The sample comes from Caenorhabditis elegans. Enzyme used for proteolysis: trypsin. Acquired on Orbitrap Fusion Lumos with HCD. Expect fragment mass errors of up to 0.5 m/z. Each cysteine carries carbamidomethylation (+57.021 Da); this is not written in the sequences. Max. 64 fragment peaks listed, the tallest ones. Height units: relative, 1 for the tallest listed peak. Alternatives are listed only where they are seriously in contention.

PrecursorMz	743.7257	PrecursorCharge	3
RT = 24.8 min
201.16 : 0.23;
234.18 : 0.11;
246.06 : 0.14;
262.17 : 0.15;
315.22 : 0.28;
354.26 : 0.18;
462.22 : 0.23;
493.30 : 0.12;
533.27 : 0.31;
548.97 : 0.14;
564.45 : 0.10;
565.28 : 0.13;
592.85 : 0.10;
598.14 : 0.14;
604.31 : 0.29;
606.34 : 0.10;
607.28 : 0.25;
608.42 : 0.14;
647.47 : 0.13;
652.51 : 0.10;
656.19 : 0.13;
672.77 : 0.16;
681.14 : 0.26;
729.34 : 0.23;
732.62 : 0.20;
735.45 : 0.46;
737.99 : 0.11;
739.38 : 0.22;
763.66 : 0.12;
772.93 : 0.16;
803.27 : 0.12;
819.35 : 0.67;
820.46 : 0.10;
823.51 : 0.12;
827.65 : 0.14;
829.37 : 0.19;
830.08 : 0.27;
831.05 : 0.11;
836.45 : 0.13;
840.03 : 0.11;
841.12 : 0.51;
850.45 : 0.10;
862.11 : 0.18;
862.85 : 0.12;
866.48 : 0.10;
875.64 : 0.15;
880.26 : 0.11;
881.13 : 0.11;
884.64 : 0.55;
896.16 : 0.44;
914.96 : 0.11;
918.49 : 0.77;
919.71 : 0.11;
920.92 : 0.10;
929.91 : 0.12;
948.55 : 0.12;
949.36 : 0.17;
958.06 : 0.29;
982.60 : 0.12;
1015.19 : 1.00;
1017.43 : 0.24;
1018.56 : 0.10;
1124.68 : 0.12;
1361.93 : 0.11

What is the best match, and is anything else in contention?
1. SINFSPNPQKVVVSQAASEAR - 0.99

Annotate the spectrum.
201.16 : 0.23 b2;
234.18 : 0.11 unknown;
246.06 : 0.14 y2;
262.17 : 0.15 unknown;
315.22 : 0.28 b3;
354.26 : 0.18 unknown;
462.22 : 0.23 y4 or b4;
493.30 : 0.12 unknown;
533.27 : 0.31 y5;
548.97 : 0.14 unknown;
564.45 : 0.10 unknown;
565.28 : 0.13 unknown;
592.85 : 0.10 unknown;
598.14 : 0.14 unknown;
604.31 : 0.29 y6;
606.34 : 0.10 unknown;
607.28 : 0.25 b11++;
608.42 : 0.14 unknown;
647.47 : 0.13 b12-H2O++;
652.51 : 0.10 unknown;
656.19 : 0.13 unknown;
672.77 : 0.16 unknown;
681.14 : 0.26 unknown;
729.34 : 0.23 unknown;
732.62 : 0.20 unknown;
735.45 : 0.46 y14++;
737.99 : 0.11 parent-H2O+++;
739.38 : 0.22 unknown;
763.66 : 0.12 unknown;
772.93 : 0.16 unknown;
803.27 : 0.12 unknown;
819.35 : 0.67 y8;
820.46 : 0.10 y8 M+1;
823.51 : 0.12 unknown;
827.65 : 0.14 unknown;
829.37 : 0.19 unknown;
830.08 : 0.27 unknown;
831.05 : 0.11 unknown;
836.45 : 0.13 unknown;
840.03 : 0.11 b16-H2O++;
841.12 : 0.51 y16++;
850.45 : 0.10 unknown;
862.11 : 0.18 unknown;
862.85 : 0.12 unknown;
866.48 : 0.10 unknown;
875.64 : 0.15 b17-H2O++ or y17-H2O++;
880.26 : 0.11 unknown;
881.13 : 0.11 unknown;
884.64 : 0.55 y17++ or b17++;
896.16 : 0.44 unknown;
914.96 : 0.11 unknown;
918.49 : 0.77 y9;
919.71 : 0.11 unknown;
920.92 : 0.10 unknown;
929.91 : 0.12 unknown;
948.55 : 0.12 unknown;
949.36 : 0.17 unknown;
958.06 : 0.29 y18++;
982.60 : 0.12 unknown;
1015.19 : 1.00 y19++;
1017.43 : 0.24 y10;
1018.56 : 0.10 y10 M+1;
1124.68 : 0.12 unknown;
1361.93 : 0.11 unknown

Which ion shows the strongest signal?
m/z 1015.19 is labelled y19++, which refers to the last 19 residues (NFSPNPQKVVVSQAASEAR), charge 2+.

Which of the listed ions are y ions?
y2, y5, y6, y8, y9, y10, y14, y16, y18 and y19.

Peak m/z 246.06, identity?
What appears at m/z 246.06 is y2, namely the last 2 residues (AR), charge 1+.